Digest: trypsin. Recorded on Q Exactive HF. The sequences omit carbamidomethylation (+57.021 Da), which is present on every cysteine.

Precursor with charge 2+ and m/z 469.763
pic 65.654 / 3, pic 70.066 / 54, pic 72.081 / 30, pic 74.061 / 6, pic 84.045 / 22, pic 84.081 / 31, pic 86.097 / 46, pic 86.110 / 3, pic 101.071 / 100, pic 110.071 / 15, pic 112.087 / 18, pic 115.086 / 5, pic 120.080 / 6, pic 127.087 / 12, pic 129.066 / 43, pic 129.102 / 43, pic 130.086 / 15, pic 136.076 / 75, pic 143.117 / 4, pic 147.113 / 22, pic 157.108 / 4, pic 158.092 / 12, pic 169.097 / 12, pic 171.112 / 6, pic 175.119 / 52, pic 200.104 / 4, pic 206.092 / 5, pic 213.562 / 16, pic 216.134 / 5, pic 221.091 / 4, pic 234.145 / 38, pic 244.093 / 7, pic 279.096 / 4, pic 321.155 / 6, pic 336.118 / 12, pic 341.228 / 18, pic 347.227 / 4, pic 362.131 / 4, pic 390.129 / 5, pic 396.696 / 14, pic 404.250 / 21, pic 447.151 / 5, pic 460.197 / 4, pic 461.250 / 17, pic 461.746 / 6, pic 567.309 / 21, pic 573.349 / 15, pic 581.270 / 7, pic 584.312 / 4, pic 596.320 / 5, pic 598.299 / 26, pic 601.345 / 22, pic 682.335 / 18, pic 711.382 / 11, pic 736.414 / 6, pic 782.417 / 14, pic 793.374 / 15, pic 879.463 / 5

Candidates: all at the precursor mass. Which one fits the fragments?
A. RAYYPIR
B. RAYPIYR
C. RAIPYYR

Answer: C
Matching b and y ions: 3 for A, 4 for B and 6 for C.

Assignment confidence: 0.99
Matched peaks: 175.119 y1; 598.299 y4; 711.382 y5; 782.417 y6; 341.228 b3; 601.345 b5; 157.108 y1-H2O; 158.092 y1-NH3; 321.155 y2-NH3; 581.270 y4-NH3; 573.349 a5; 461.250 precursor-NH3++; 70.066 imm P; 86.097 imm L/I; 112.087 imm R-NH3; 136.076 imm Y